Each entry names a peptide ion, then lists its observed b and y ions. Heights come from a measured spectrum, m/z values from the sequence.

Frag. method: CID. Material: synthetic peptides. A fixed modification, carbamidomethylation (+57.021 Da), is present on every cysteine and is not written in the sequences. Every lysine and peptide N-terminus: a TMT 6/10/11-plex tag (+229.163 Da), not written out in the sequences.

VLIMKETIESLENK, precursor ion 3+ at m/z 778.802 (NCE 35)
```
329.2386 <20> [b1]
376.2757 <21> [y1]
442.3227 <21> [b2]
474.7636 <1> [y6^2]
490.3187 <35> [y2]
522.3562 <14> [b5^2]
531.3057 <1> [y7^2]
555.4067 <16> [b3]
586.8775 <35> [b6^2]
619.3613 <35> [y3]
637.4014 <53> [b7^2]
646.3508 <2> [y9^2]
686.4473 <12> [b4]
693.9434 <56> [b8^2]
732.4453 <22> [y4]
758.4647 <100> [b9^2]
801.9807 <57> [b10^2]
819.4774 <44> [y5]
824.9797 <11> [y10^2]
858.5227 <16> [b11^2]
890.4999 <35> [y11^2]
923.0440 <64> [b12^2]
947.0420 <19> [y12^2]
948.5200 <42> [y6]
980.0655 <25> [b13^2]
1003.5840 <75> [y13^2]
1043.7051 <4> [b5]
1061.6040 <15> [y7]
1162.6517 <15> [y8]
1172.7477 <3> [b6]
1273.7954 <4> [b7]
1291.6943 <8> [y9]
1386.8795 <2> [b8]
1515.9221 <2> [b9]
```

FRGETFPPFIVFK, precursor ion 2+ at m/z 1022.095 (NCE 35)
```
376.2757 <36> [y1]
377.2386 <8> [b1]
484.2636 <1> [b6^2]
490.3125 <3> [y6^2]
523.3442 <68> [y2]
532.7900 <3> [b7^2]
533.3397 <16> [b2]
581.3163 <6> [b8^2]
590.3612 <5> [b3]
622.4125 <45> [y3]
654.8505 <19> [b9^2]
711.3926 <25> [b10^2]
719.4038 <36> [b4]
727.4183 <1> [y10^2]
735.4966 <22> [y4]
760.9268 <17> [b11^2]
820.4515 <11> [b5]
833.9796 <4> [y12^2]
834.4610 <15> [b12^2]
882.5651 <7> [y5]
967.5199 <68> [b6]
979.6178 <28> [y6]
1064.5726 <8> [b7]
1076.6705 <100> [y7]
1161.6254 <4> [b8]
1223.7390 <14> [y8]
1308.6938 <19> [b9]
1324.7866 <30> [y9]
1421.7778 <33> [b10]
1453.8292 <2> [y10]
1510.8507 <19> [y11]
1520.8463 <43> [b11]
1666.9518 <2> [y12]
1667.9147 <30> [b12]
```

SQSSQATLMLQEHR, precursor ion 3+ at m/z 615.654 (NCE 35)
```
175.1190 <4> [y1]
285.1432 <1> [y4^2]
312.1779 <26> [y2]
317.2022 <3> [b1]
341.6852 <9> [y5^2]
407.2054 <16> [y6^2]
441.2205 <25> [y3]
445.2608 <13> [b2]
463.7475 <25> [y7^2]
514.2713 <35> [y8^2]
532.2928 <18> [b3]
549.7899 <10> [y9^2]
569.2791 <72> [y4]
619.3249 <4> [b4]
657.3351 <3> [y11^2]
682.3631 <76> [y5]
700.8512 <3> [y12^2]
747.3834 <26> [b5]
764.8805 <3> [y13^2]
813.4036 <100> [y6]
818.4205 <29> [b6]
835.9221 <28> [b13^2]
919.4683 <25> [b7]
926.4877 <35> [y7]
1027.5353 <19> [y8]
1032.5522 <16> [b8]
1098.5724 <9> [y9]
1163.5928 <9> [b9]
1276.6769 <1> [b10]
```

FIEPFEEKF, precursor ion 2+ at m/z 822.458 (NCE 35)
```
377.2386 <29> [b1]
490.3227 <26> [b2]
513.2789 <2> [y6^2]
523.3442 <19> [y2]
619.3653 <75> [b3]
634.3422 <7> [y8^2]
652.3867 <22> [y3]
716.4180 <5> [b4]
739.9184 <86> [b8^2]
781.4293 <9> [y4]
863.4865 <5> [b5]
928.4977 <6> [y5]
992.5291 <16> [b6]
1025.5505 <100> [y6]
1121.5717 <15> [b7]
1154.5931 <25> [y7]
1267.6771 <24> [y8]
```

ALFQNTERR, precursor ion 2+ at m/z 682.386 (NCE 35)
```
301.2073 <12> [b1]
331.2201 <25> [y2]
414.2914 <13> [b2]
475.7438 <2> [y7^2]
532.2858 <3> [y8^2]
561.3598 <17> [b3]
595.3300 <27> [b8^2]
675.3533 <5> [y5]
689.4184 <10> [b4]
803.4119 <13> [y6]
904.5090 <10> [b6]
950.4802 <5> [y7]
1033.5516 <72> [b7]
1063.5643 <5> [y8]
1189.6527 <100> [b8]
```

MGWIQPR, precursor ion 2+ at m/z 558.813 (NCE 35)
```
175.1190 <5> [y1]
272.1717 <16> [y2]
361.2107 <19> [b1]
400.2303 <6> [y3]
418.2321 <12> [b2]
513.3143 <13> [y4]
604.3115 <43> [b3]
699.3937 <9> [y5]
717.3955 <50> [b4]
756.4152 <57> [y6]
845.4541 <100> [b5]
942.5069 <6> [b6]
```

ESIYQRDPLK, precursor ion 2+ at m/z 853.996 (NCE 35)
```
359.2128 <4> [b1]
376.2757 <21> [y1]
429.2740 <2> [y5^2]
446.2448 <4> [b2]
489.3598 <3> [y2]
503.7796 <1> [b6^2]
559.3289 <5> [b3]
561.2931 <8> [b7^2]
574.8349 <1> [y7^2]
586.4125 <98> [y3]
631.3770 <1> [y8^2]
666.3615 <6> [b9^2]
674.8929 <38> [y9^2]
701.4395 <5> [y4]
722.3922 <5> [b4]
857.5406 <1> [y5]
985.5992 <3> [y6]
1006.5519 <6> [b6]
1121.5789 <100> [b7]
1148.6625 <6> [y7]
1261.7466 <2> [y8]
1331.7157 <6> [b9]
1348.7786 <6> [y9]
```

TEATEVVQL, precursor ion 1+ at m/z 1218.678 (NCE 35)
```
460.2605 <7> [b2]
531.2976 <7> [b3]
632.3453 <9> [b4]
761.3879 <52> [b5]
860.4563 <86> [b6]
959.5247 <100> [b7]
1087.5833 <69> [b8]
```